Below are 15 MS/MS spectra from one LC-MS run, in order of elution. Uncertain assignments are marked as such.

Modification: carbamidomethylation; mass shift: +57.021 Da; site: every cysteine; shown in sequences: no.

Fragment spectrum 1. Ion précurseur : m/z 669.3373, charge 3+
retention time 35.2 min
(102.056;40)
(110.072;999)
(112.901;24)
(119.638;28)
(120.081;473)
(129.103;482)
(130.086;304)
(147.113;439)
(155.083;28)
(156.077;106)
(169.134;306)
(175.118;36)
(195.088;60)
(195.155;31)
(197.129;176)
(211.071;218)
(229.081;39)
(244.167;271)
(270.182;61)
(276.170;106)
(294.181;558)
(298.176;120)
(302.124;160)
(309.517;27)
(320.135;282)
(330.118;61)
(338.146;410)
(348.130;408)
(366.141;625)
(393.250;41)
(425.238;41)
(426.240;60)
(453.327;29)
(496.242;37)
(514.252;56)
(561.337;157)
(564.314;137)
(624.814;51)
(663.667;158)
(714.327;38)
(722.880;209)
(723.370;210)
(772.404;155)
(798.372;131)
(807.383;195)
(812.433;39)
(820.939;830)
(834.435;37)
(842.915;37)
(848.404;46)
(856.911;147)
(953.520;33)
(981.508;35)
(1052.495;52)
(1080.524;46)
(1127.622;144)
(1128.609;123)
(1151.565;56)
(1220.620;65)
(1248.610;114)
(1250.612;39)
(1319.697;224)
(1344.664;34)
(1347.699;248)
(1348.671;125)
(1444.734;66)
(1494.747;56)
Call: (+42.01)-EGHPVTSEPSRPEPAVFK
How sure: more likely than not, 80%
Annotated peaks:
* 110.072 = imm(H)
* 820.939 = y15++
* 366.141 = b3+
* 294.181 = y2+
* 129.103 = y1-H2O+
* 120.081 = imm(F)
* 147.113 = y1+
* 338.146 = a3+
* 348.130 = b3-H2O+
* 130.086 = y1-NH3+
* 211.071 = b2-H2O+
* 722.880 = y13++
* 807.383 = b15++
* 197.129 = y3++
* 663.667 = p-NH3+++
* 561.337 = y5+
* 772.404 = y14++
* 856.911 = b16++
* 1127.622 = y10+
* 564.314 = y10++
* 798.372 = b15-H2O++
* 298.176 = int. PVT
* 276.170 = y2-H2O+
* 1444.734 = y13+
* 195.088 = int. GH
* 514.252 = int. PVTSE
* 848.404 = b16-NH3++
* 393.250 = y3+
* 102.056 = imm(E)
* 229.081 = b2+
* 714.327 = b13-H2O++

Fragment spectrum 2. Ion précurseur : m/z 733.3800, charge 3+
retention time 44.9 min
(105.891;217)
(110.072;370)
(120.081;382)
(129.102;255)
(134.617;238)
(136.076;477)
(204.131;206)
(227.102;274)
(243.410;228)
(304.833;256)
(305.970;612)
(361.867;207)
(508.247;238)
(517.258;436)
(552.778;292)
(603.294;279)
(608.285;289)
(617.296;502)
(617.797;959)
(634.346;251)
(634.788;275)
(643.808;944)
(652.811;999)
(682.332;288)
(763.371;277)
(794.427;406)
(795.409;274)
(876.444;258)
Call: EGPVRLHEDAEAVLSSSVSSK selected as M+1
How sure: highly likely, 90%
Annotated peaks:
* 652.811 = b12++
* 617.797 = b11++ M+1
* 643.808 = b12-H2O++
* 617.296 = b11++
* 517.258 = b9++
* 794.427 = y8+
* 110.072 = imm(H)
* 552.778 = b10++
* 608.285 = b11-H2O++
* 129.102 = y1-H2O+
* 508.247 = b9-H2O++

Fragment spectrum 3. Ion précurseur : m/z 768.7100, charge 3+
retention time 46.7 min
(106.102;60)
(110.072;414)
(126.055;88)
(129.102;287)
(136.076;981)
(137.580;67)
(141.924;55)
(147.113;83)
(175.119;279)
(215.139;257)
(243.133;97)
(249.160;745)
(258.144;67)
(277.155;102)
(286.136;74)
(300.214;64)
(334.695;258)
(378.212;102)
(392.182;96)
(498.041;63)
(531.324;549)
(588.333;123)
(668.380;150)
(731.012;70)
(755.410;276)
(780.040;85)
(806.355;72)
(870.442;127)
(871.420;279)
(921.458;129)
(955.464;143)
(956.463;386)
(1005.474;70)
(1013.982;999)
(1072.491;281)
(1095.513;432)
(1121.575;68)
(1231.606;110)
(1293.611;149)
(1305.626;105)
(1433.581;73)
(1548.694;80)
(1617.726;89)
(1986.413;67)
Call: LYDAVLRGPMDSDDSHGSVLR selected as M+1
How sure: almost certain, 99%
Annotated peaks:
* 1013.982 = y19++
* 136.076 = imm(Y)
* 249.160 = a2+
* 531.324 = y5+
* 1095.513 = y20++
* 110.072 = imm(H)
* 956.463 = y18++
* 1072.491 = y10+
* 175.119 = y1+
* 871.420 = y16++
* 755.410 = y7+
* 334.695 = y6++
* 668.380 = y6+
* 870.442 = y8+
* 1231.606 = b11+
* 277.155 = b2+
* 378.212 = y7++
* 392.182 = b3+
* 1617.726 = b15-H2O+
* 1548.694 = b14+
* 286.136 = int. DAV
* 806.355 = y15-NH3++
* 1005.474 = y19-NH3++

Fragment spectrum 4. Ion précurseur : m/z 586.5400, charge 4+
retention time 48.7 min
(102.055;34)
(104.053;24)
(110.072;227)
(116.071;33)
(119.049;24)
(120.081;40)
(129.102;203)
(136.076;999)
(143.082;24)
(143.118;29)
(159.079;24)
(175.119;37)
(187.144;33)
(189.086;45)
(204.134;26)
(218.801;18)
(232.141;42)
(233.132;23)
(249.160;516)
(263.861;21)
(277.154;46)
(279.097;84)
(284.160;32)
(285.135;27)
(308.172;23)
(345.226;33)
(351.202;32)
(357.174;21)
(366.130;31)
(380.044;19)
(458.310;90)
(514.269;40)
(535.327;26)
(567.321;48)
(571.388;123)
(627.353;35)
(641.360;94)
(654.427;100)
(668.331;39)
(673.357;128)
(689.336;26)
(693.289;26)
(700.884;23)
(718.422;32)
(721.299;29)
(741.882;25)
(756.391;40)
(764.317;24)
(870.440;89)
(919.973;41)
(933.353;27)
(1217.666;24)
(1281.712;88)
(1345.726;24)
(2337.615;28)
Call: YIYDSAFHPDTGEKM(+15.99)ILIGR selected as M+1
How sure: almost certain, 99%
Annotated peaks:
* 136.076 = imm(Y)
* 249.160 = a2+
* 110.072 = imm(H)
* 673.357 = y12++
* 571.388 = y5+
* 654.427 = y6-CH4SO+
* 641.360 = y12-CH4SO++
* 458.310 = y4+
* 1281.712 = y12-CH4SO+
* 279.097 = int. YD
* 567.321 = y10++
* 277.154 = b2+
* 232.141 = y2+
* 120.081 = imm(F)
* 175.119 = y1+
* 102.055 = imm(E)
* 345.226 = y3+
* 351.202 = y6-NH3++
* 718.422 = y6+
* 366.130 = int. YDS
* 285.135 = int. FH
* 689.336 = y18+++
* 741.882 = y13++
* 104.053 = imm(M)
* 1345.726 = y12+

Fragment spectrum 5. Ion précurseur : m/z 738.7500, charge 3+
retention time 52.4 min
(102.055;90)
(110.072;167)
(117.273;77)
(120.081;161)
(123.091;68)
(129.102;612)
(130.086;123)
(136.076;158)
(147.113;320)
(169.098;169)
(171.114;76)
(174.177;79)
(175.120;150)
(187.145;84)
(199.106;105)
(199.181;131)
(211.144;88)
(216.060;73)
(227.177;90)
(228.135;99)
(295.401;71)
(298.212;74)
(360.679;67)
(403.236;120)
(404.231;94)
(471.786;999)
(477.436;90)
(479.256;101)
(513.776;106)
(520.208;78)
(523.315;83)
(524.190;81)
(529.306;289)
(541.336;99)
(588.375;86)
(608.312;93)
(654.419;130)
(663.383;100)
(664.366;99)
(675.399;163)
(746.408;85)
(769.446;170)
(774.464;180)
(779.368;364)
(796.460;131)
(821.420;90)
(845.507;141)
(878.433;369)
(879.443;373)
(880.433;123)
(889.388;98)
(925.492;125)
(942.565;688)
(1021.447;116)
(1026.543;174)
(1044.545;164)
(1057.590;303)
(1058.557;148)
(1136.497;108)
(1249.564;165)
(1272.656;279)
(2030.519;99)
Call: (+42.01)-KGSLLIDSSTIDPAVSKELAK
How sure: more likely than not, 80%
Annotated peaks:
* 471.786 = y9++
* 942.565 = y9+
* 129.102 = y1-H2O+
* 147.113 = y1+
* 1057.590 = y10+
* 529.306 = y10++
* 1272.656 = b12+
* 774.464 = y7+
* 1026.543 = b10-H2O+
* 769.446 = b7+
* 169.098 = int. PA
* 1044.545 = b10+
* 675.399 = y6+
* 845.507 = y8+
* 199.181 = int. LL-CO
* 654.419 = b6+
* 925.492 = b9-H2O+
* 130.086 = y1-NH3+
* 513.776 = b10-H2O++
* 541.336 = b5+
* 228.135 = b2+
* 227.177 = int. LL
* 102.055 = imm(E)
* 588.375 = y5+
* 523.315 = b5-H2O+
* 171.114 = b1+

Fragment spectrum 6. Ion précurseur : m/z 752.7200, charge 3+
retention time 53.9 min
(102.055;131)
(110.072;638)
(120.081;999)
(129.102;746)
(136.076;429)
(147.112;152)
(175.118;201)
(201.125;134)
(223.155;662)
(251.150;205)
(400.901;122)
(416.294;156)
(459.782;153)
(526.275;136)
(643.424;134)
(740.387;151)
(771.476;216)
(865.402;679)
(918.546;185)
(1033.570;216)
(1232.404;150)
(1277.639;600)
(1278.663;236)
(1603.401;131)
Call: HIEEENLIDEDFQNLKLR selected as M+1
How sure: almost certain, 99%
Annotated peaks:
* 120.081 = imm(F)
* 865.402 = b7+
* 223.155 = a2+
* 110.072 = imm(H)
* 1277.639 = y10+
* 771.476 = y6+
* 1033.570 = y8+
* 251.150 = b2+
* 175.118 = y1+
* 918.546 = y7+
* 416.294 = y3+
* 459.782 = y7++
* 643.424 = y5+
* 102.055 = imm(E)

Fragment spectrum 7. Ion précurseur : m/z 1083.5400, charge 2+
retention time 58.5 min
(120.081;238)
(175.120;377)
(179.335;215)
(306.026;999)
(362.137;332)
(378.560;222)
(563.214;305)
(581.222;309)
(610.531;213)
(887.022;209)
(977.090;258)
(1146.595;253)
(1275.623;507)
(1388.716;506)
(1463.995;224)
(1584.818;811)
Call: QYSSDPVIEVAETCQLAVR selected as M+1
How sure: highly likely, 90%
Annotated peaks:
* 1584.818 = y14+
* 1275.623 = y11+
* 1388.716 = y12+
* 175.120 = y1+
* 362.137 = b3-NH3+
* 581.222 = b5+
* 563.214 = b5-H2O+
* 1146.595 = y10+

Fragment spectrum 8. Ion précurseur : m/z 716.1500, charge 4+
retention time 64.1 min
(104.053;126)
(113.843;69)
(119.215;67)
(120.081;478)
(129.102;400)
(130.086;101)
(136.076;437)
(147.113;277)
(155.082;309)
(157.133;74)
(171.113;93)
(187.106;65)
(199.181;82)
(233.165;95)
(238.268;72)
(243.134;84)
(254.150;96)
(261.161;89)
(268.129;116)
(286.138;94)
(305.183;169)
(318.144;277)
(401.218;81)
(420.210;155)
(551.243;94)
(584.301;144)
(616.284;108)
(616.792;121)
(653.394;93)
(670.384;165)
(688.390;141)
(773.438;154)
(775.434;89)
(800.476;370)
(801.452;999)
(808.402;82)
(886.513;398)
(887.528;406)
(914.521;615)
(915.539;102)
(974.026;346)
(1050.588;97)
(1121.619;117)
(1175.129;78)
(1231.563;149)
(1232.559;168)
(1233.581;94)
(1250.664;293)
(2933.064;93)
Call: ADRIITMLPTSINAIEAYSGANGILKK selected as M+1
How sure: highly likely, 90%
Annotated peaks:
* 914.521 = b8+
* 136.076 = imm(Y)
* 887.528 = y9+
* 129.102 = y1-H2O+
* 886.513 = a8+
* 974.026 = y19++
* 1250.664 = y12+
* 147.113 = y1+
* 670.384 = b6+
* 584.301 = int. PTSINA
* 104.053 = imm(M)
* 1121.619 = y11+
* 268.129 = int. PTS-H2O
* 130.086 = y1-NH3+
* 1050.588 = y10+
* 286.138 = int. PTS
* 401.218 = b7++

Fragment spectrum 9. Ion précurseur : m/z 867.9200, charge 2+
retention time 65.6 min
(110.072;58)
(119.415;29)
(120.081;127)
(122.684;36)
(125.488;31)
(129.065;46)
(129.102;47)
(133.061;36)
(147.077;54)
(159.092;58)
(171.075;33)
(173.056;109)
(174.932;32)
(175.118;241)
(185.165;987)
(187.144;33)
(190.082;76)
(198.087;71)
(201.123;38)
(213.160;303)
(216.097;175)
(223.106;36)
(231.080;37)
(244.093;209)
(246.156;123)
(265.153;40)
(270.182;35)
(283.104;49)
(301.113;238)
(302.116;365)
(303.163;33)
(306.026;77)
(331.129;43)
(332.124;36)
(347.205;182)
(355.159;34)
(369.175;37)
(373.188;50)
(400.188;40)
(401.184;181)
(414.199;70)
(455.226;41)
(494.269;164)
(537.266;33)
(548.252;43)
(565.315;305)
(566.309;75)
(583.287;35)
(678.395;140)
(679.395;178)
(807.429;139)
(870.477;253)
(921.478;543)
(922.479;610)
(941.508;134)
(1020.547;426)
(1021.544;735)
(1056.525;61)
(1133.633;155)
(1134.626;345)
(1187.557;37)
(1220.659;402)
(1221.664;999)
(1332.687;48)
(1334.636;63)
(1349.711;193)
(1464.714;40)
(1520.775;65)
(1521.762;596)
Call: (+26.02)-M(+15.99)GAVFMDAPVSGGVGAAR
How sure: about even, 40%
Annotated peaks:
* 302.116 = b3+
* 870.477 = y10+
* 175.118 = y1+
* 401.184 = b4+
* 941.508 = y11+
* 120.081 = imm(F)
* 246.156 = y2+
* 373.188 = a4+
* 548.252 = b5+
* 231.080 = b2+

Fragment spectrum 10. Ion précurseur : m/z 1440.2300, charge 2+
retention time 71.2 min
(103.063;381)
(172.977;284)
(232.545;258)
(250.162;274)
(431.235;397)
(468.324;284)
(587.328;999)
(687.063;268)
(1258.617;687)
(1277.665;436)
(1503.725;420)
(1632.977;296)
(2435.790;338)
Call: SALQAIGVEAHQAVMIGDDIVGDVGGAQR selected as M+2
How sure: less likely, 35%
Runners-up: SALQAIGVEAHQ(+0.98)AVMIGDDIVGDVGGAQR selected as M+1 [less likely, 15%]; SALQ(+0.98)AIGVEAHQAVMIGDDIVGDVGGAQR selected as M+1 [less likely, 10%]
Annotated peaks for the leading candidate:
* 587.328 = y6+
* 1258.617 = y13+
* 431.235 = y4+

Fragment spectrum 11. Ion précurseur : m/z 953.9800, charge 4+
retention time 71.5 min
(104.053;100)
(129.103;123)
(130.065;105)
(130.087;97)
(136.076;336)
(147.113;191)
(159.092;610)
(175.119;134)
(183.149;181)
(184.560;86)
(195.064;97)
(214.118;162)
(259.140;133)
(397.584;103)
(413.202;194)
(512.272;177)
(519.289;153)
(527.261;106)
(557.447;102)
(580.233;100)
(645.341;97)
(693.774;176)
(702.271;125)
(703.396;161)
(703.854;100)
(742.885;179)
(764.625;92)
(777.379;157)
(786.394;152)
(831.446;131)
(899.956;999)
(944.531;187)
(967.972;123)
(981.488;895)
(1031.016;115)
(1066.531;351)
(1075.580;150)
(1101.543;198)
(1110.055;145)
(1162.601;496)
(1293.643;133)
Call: VNLLYSRDHSVAESLNYVASWNMSMLQTQDLVK selected as M+1
How sure: highly likely, 85%
Runners-up: VNLLYSRDHSVAESLNYVASWN(+0.98)MSMLQTQDLVK [less likely, 5%]
Annotated peaks for the leading candidate:
* 899.956 = b16++
* 981.488 = b17++
* 159.092 = imm(W)
* 1162.601 = y10+
* 1066.531 = b19++
* 136.076 = imm(Y)
* 1101.543 = b20-NH3++
* 147.113 = y1+
* 944.531 = y8+
* 742.885 = b13++
* 214.118 = b2+
* 703.396 = y6+
* 777.379 = b14-H2O++
* 786.394 = b14++
* 1075.580 = y9+
* 1110.055 = b20++
* 1293.643 = y11+
* 831.446 = y7+
* 129.103 = y1-H2O+
* 1031.016 = b18++
* 104.053 = imm(M)
* 130.087 = y1-NH3+

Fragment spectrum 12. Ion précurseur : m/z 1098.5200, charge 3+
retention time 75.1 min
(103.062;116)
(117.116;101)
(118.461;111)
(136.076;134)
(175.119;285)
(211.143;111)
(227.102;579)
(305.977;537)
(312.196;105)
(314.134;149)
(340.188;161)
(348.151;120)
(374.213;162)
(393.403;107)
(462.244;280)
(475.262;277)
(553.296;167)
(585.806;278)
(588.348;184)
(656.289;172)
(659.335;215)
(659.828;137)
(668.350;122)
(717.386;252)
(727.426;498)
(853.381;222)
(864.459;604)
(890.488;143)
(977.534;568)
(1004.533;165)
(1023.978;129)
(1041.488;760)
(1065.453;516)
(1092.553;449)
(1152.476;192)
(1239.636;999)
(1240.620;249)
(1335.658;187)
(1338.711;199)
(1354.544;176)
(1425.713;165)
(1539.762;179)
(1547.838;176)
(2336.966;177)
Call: RAMLAAIYNTTELVMMQDSSPDFEDTWR selected as M+2
How sure: highly likely, 85%
Annotated peaks:
* 1065.453 = y8+
* 727.426 = b7+
* 175.119 = y1+
* 462.244 = y3+
* 853.381 = y6+
* 659.335 = b12-H2O++
* 1152.476 = y9+
* 1335.658 = b12+
* 1354.544 = y11+
* 1547.838 = b14+
* 553.296 = b10++
* 1004.533 = b9+
* 890.488 = b8+
* 659.828 = b12-NH3++
* 136.076 = imm(Y)
* 668.350 = b12++

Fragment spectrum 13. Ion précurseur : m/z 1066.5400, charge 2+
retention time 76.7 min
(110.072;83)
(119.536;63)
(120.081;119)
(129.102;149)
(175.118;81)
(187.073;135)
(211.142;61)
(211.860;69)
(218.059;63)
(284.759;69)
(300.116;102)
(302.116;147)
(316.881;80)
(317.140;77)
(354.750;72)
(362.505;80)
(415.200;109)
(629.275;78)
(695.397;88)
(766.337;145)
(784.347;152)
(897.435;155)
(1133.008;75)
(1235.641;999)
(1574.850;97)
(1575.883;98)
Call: (+26.02)-M(+15.99)QIMTHLPGAISDMIYIR
How sure: about even, 40%
Annotated peaks:
* 897.435 = b7+
* 784.347 = b6+
* 302.116 = b2+
* 766.337 = b6-H2O+
* 415.200 = b3+
* 695.397 = y5+
* 110.072 = imm(H)
* 175.118 = y1+
* 629.275 = b5-H2O+
* 211.142 = int. LP

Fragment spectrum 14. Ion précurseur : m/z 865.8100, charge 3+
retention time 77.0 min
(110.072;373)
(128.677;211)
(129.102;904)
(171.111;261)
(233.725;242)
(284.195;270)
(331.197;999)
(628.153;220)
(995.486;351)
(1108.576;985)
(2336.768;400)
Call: IKLIDM(+15.99)LSEAGLSVIETTSFVSPK selected as M+1
How sure: about even, 60%
Annotated peaks:
* 331.197 = y3+
* 1108.576 = y10+
* 129.102 = y1-H2O+
* 995.486 = y9+
* 171.111 = int. GL

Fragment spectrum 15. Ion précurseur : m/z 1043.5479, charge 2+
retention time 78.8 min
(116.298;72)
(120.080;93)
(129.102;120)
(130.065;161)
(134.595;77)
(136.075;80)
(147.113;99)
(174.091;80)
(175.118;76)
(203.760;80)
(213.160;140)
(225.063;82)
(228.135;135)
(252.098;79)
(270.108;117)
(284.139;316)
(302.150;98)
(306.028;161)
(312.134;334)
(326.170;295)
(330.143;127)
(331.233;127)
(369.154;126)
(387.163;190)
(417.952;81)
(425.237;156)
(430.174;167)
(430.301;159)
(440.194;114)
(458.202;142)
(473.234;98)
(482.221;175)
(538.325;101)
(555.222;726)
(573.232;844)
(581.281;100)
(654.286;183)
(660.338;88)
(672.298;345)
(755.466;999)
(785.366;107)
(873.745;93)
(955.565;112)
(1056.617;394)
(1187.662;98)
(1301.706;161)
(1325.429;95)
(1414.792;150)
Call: (+42.01)-TWGADVINMTTVPEVVLAK
How sure: highly likely, 85%
Annotated peaks:
* 755.466 = y7+
* 573.232 = b5+
* 555.222 = b5-H2O+
* 1056.617 = y10+
* 672.298 = b6+
* 312.134 = b2-H2O+
* 326.170 = int. VPE
* 387.163 = b3+
* 654.286 = b6-H2O+
* 1301.706 = y12+
* 430.301 = y4+
* 425.237 = int. VPEV
* 1414.792 = y13+
* 458.202 = b4+
* 213.160 = int. VI
* 228.135 = int. IN
* 331.233 = y3+
* 330.143 = b2+
* 369.154 = b3-H2O+
* 129.102 = y1-H2O+
* 440.194 = b4-H2O+
* 955.565 = y9+
* 538.325 = int. PEVVL
* 147.113 = y1+
* 1187.662 = y11+
* 302.150 = a2+

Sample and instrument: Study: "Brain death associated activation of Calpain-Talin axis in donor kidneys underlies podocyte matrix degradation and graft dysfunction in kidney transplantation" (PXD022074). The sample comes from Homo sapiens. Conditions of this sample: run type: fraction series; material: kidney cortex biopsy, pooled; fraction: gel slice 17. Digested with trypsin. What were the spectra measured on? Q Exactive HF.